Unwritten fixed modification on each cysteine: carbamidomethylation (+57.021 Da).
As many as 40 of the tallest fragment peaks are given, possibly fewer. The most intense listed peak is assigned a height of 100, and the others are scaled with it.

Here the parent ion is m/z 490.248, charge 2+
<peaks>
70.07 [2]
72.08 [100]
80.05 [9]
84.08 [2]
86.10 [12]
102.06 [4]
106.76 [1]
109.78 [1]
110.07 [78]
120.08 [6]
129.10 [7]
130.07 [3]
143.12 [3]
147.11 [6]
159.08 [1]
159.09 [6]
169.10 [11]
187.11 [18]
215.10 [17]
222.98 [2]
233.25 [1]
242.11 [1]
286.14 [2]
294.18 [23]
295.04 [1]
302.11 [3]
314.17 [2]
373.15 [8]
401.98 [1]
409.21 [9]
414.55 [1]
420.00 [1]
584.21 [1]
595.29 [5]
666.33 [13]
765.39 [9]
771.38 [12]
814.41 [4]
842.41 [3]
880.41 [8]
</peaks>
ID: VDVAWDFK (very strong, 99%)
Formula: C47H66N10O13
Monoisotopic mass: 978.4811 Da
Share of listed intensity explained: 61%
From protein: Putative polyketide cyclase/dehydrase (NVIE_011330, A0A060HFH4)
Taxon: Nitrososphaera viennensis
Measured neutral mass: 978.481 Da
Order taken from the database: none
Peak assignments:
<peaks>
70.07 [2] none
72.08 [100] Imm-V
80.05 [9] none
84.08 [2] Imm-K-NH3
86.10 [12] none
102.06 [4] none
106.76 [1] none
109.78 [1] none
110.07 [78] none
120.08 [6] Imm-F
129.10 [7] y1-H2O
130.07 [3] none
143.12 [3] none
147.11 [6] y1
159.08 [1] none
159.09 [6] Imm-W
169.10 [11] none
187.11 [18] a2
215.10 [17] b2
222.98 [2] none
233.25 [1] none
242.11 [1] none
286.14 [2] internal DVA
294.18 [23] y2
295.04 [1] none
302.11 [3] internal WD
314.17 [2] b3
373.15 [8] internal AWD
401.98 [1] none
409.21 [9] y3
414.55 [1] none
420.00 [1] none
584.21 [1] none
595.29 [5] y4
666.33 [13] y5
765.39 [9] y6
771.38 [12] none
814.41 [4] none
842.41 [3] none
880.41 [8] y7
</peaks>

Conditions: The sample comes from Nitrososphaera viennensis EN76. Conditions of this sample: strain: EN76; material: cells; treatment: copper limitation (TETA chelator); time: 13 days; extract: TRIzol protein extract. Proteins were digested with trypsin. Acquired on Q Exactive Plus. Where isotope peaks gave a fragment's charge, it was converted to its singly charged m/z.